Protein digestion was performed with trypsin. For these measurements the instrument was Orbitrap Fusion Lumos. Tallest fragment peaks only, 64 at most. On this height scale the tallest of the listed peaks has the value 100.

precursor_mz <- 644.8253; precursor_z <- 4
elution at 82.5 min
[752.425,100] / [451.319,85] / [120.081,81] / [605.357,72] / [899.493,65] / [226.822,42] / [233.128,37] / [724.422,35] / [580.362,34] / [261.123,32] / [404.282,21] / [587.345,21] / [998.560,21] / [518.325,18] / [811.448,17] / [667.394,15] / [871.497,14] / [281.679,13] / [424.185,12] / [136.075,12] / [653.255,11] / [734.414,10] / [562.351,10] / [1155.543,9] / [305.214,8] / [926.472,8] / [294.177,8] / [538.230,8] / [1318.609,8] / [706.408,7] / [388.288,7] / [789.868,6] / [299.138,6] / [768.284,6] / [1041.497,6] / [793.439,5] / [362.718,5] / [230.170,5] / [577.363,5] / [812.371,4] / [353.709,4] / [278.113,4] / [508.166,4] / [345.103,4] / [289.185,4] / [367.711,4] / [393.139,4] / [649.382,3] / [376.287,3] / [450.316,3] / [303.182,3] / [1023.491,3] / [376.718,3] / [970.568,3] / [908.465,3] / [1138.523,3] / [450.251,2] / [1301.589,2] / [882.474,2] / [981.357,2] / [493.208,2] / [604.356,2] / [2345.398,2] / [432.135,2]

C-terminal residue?
That is lysine (K).

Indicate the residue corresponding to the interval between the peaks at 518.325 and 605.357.
Gap: 87.032 | Match: serine (S) | Residue mass: 87.032

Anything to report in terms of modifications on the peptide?
Yes (a TMTpro tag on the N-terminus and a TMTpro tag on K17).

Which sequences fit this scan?
[+304.2071]-VNSFFVPYYNDDSGSEK[+304.2071]
Confidence: near certain

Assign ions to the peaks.
immonium F 120.081
immonium Y 136.075
internal-PY-CO 233.128
internal-PY 261.123
internal-YN 278.113
y2-H2O²⁺ 281.679
tag ion 305.214
internal-NDD 345.103
y4-H2O²⁺ 353.709
a1 376.287
internal-YND 393.139
b1 404.282
internal-PYY 424.185
internal-NDDS 432.135
y1 451.319
internal-YNDD 508.166
b2 518.325
internal-PYYN 538.230
y2-H2O 562.351
a3 577.363
y2 580.362
b3-H2O 587.345
b3 605.357
y3-H2O 649.382
internal-PYYND 653.255
y3 667.394
y4-H2O 706.408
y4 724.422
b4-H2O 734.414
b4 752.425
internal-PYYNDD 768.284
y11²⁺ 789.868
y5-H2O 793.439
y5 811.448
a5 871.497
b5-NH3 882.474
b5 899.493
y6-H2O 908.465
y6 926.472
a6 970.568
b6 998.560
y7-H2O 1023.491
y7 1041.497
y8-NH3 1138.523
y8 1155.543
y9-NH3 1301.589
y9 1318.609

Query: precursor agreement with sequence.
Referenced to the computed m/z of 644.8255, the error is -0.3 ppm.

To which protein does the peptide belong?
Uncharacterized protein (Bd2403, Q6MKI7), residues 103 to 119.

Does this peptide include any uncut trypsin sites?
It has none.